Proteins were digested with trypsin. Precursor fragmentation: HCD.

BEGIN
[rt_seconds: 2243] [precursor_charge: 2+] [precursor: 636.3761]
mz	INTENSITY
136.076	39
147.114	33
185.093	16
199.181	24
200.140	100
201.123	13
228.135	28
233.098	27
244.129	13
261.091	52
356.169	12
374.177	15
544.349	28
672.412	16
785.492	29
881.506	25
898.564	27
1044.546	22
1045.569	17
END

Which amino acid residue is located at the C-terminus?
K, that is, lysine.

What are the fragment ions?
y1 (147.114) | y5 (544.349) | y6 (672.412) | y7 (785.492) | y8 (898.564) | b2 (261.091) | b3 (374.177) | y2-NH3 (244.129) | b3-H2O (356.169) | a2 (233.098) | IN-CO internal (200.140) | IN internal (228.135)

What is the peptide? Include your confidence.
#1 EMIILQGIINK (prob. 99%)

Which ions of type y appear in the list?
y1, y5, y6, y7 and y8.

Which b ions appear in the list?
b2 and b3.